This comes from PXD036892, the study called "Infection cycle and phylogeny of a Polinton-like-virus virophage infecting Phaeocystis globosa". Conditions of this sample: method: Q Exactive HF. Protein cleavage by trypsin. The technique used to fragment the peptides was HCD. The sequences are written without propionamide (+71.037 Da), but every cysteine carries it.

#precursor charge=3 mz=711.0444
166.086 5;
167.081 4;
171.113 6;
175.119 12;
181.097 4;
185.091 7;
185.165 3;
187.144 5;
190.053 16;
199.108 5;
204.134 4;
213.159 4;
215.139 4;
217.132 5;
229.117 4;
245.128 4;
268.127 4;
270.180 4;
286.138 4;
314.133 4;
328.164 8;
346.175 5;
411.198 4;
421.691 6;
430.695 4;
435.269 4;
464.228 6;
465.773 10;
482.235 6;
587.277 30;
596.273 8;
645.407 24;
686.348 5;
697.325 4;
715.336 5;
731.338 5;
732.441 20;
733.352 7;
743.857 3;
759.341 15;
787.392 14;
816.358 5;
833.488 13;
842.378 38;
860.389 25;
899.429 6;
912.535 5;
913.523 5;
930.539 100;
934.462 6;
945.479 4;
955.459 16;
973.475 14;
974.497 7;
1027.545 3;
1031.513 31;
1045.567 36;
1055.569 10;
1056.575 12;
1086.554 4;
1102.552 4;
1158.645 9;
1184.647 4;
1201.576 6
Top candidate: ATHTAGGYTIIDPTSPIFLR
Posterior probability: 99%
Calculated monoisotopic mass: 2130.1110 Da | Stretches of unproven order: A1-T4, P16-I17, F18-L19
Matched peaks:
| m/z | ion |
|---|---|
| 167.081 | internal-SP-H2O |
| 171.113 | internal-PT-CO |
| 175.119 | y1 |
| 181.097 | internal-PT-H2O |
| 185.091 | internal-SP |
| 187.144 | internal-TI-CO |
| 199.108 | internal-PT |
| 215.139 | internal-TI |
| 229.117 | internal-ID |
| 268.127 | internal-PTS-H2O |
| 286.138 | internal-PTS |
| 314.133 | internal-DPT |
| 411.198 | b4 |
| 421.691 | b9-H2O 2+ |
| 430.695 | b9 2+ |
| 435.269 | y3 |
| 464.228 | b5-H2O |
| 465.773 | y8 2+ |
| 482.235 | b5 |
| 596.273 | b7 |
| 645.407 | y5 |
| 732.441 | y6 |
| 743.857 | b15 2+ |
| 759.341 | b8 |
| 833.488 | y7 |
| 842.378 | b9-H2O |
| 860.389 | b9 |
| 912.535 | y8-H2O |
| 930.539 | y8 |
| 945.479 | a10 |
| 955.459 | b10-H2O |
| 973.475 | b10 |
| 1027.545 | y9-H2O |
| 1045.567 | y9 |
| 1086.554 | b11 |
| 1158.645 | y10 |
| 1201.576 | b12 |